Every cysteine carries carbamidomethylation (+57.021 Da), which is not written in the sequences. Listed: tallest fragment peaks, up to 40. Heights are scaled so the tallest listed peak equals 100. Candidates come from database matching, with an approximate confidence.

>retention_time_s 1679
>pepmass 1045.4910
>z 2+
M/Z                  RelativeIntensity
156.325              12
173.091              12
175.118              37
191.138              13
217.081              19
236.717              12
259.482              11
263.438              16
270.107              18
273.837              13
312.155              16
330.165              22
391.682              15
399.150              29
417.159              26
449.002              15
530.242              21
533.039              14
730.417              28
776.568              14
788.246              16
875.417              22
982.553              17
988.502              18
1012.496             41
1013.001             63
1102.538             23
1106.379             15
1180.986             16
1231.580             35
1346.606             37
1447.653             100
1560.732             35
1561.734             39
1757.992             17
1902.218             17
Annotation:
y1 +R 175.118
y7 875.417
y8 +L 988.502
y9 +N 1102.538
y10 +E 1231.580
y11 +D 1346.606
y12 +T 1447.653
y13 +I 1560.732
b4 417.159
b5 +L 530.242
b3-H2O 270.107
b4-H2O 399.150
a2 173.091
internal SE 217.081
internal SEL-H2O 312.155
internal SEL 330.165
y13 M+1 1561.734
Peptide call: EASELITDENLNEEEAKR, very strong, 99%
PTMs: none; Theoretical neutral mass: 2088.9811 Da; Error: -6.5 ppm; Backbone bonds with an ion: 9 of 17; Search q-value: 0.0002; From protein: Type I restriction enzyme endonuclease subunit (Fjoh_4396, A5FBL4); Residues: 964-981; Organism: Flavobacterium johnsoniae; Residues whose order the peaks leave open: E1-E4, N12-K17

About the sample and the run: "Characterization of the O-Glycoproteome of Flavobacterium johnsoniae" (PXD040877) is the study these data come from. The sample originates from Flavobacterium johnsoniae UW101. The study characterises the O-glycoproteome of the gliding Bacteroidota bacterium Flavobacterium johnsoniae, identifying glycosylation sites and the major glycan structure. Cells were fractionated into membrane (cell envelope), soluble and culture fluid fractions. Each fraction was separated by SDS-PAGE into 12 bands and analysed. Sample conditions: strain: UW101; material: soluble fraction; extract: SDS-PAGE gel bands, trypsin digest. Proteins were proteolysed with trypsin. MS/MS acquired on Orbitrap Fusion Lumos.